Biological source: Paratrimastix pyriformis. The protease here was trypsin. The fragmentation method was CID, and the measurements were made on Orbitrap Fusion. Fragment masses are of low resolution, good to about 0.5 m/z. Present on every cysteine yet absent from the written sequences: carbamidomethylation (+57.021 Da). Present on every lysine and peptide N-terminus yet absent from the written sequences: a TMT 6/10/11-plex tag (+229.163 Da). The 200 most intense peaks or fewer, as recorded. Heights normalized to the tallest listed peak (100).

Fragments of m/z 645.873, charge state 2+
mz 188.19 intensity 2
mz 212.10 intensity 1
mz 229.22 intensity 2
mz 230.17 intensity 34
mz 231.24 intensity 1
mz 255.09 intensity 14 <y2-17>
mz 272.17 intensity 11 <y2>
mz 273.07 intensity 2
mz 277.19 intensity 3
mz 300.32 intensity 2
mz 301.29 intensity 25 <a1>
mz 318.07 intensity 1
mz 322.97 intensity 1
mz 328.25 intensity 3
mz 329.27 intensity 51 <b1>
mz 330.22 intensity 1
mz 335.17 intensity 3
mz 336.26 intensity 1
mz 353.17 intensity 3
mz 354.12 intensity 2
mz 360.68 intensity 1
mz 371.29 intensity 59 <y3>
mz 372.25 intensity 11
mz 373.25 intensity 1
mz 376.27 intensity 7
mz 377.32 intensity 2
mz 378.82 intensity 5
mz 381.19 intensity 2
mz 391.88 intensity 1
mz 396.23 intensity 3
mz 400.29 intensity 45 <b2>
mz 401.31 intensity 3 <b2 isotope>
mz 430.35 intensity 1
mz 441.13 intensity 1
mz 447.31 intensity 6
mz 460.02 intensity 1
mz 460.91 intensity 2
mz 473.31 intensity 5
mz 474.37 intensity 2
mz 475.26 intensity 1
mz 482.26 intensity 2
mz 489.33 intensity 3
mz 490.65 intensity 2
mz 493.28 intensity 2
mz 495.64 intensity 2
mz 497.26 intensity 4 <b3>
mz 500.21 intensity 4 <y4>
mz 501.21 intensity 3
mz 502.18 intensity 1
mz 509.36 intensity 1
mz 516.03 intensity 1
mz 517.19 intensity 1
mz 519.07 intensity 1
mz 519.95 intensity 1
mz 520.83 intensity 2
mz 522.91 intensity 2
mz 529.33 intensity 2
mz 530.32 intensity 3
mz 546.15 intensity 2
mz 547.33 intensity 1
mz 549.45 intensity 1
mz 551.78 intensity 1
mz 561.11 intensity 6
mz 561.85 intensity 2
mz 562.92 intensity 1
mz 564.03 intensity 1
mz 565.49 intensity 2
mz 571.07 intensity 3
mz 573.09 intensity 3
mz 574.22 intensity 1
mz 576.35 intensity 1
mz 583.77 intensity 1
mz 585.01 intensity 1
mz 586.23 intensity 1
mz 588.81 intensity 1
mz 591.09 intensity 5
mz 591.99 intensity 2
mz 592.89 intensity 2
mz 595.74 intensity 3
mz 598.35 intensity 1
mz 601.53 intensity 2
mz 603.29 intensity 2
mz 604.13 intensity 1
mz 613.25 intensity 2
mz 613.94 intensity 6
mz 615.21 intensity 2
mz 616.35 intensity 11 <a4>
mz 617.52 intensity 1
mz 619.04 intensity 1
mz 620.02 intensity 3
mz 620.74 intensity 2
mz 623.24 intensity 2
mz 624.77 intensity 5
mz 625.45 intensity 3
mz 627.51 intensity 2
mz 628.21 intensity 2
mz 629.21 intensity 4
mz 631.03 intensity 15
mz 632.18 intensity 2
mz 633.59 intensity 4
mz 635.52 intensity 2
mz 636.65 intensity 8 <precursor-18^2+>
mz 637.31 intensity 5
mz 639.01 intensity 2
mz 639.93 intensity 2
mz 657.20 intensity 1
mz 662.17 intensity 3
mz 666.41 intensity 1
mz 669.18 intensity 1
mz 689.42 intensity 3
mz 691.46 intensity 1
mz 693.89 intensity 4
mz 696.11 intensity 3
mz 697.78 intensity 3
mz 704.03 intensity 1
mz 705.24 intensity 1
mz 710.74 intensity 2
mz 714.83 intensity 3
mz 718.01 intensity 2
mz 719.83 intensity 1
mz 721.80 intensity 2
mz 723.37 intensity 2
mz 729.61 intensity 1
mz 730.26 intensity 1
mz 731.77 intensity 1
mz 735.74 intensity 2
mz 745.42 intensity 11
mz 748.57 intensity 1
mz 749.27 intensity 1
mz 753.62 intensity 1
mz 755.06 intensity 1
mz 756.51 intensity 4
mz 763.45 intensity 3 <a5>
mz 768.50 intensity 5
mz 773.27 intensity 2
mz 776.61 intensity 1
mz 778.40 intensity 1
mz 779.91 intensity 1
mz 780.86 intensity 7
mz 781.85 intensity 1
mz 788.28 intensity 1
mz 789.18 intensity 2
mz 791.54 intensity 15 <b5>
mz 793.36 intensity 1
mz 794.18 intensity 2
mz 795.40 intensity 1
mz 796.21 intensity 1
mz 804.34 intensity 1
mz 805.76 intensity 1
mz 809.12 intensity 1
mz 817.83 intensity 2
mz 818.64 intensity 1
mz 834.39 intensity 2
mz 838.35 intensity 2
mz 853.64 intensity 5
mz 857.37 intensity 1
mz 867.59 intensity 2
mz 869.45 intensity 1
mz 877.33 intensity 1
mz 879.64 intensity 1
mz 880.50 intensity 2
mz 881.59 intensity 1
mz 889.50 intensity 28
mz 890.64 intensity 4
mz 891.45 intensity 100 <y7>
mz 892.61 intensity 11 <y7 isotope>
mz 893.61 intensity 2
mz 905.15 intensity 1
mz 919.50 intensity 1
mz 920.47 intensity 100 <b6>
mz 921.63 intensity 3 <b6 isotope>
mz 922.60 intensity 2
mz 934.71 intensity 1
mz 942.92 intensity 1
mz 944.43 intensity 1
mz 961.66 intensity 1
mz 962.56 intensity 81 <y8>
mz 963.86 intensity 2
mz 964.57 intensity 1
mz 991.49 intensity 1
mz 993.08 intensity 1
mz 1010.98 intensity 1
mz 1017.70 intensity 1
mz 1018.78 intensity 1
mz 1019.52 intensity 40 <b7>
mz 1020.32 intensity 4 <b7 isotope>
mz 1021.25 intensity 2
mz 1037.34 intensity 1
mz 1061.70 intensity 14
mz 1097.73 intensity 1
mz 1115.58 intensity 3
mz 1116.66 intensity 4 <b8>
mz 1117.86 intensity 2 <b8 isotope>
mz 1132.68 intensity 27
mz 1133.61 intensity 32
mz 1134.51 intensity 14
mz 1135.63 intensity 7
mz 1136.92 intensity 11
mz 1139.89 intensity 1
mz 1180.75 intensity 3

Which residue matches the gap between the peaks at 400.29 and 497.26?
Difference 96.97, in line with proline (P) (residue mass 97.05).

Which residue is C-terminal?
Arginine, i.e. R.

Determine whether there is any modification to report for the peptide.
None.

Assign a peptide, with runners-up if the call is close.
VAPFFEVPR
Probability: 99%
Next best: none

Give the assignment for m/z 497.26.
Peak m/z 497.26 -> b3: the first 3 residues (VAP), charge 1+.

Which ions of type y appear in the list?
y2, y3, y4, y7 and y8.

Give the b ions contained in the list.
b1, b2, b3, b5, b6, b7 and b8.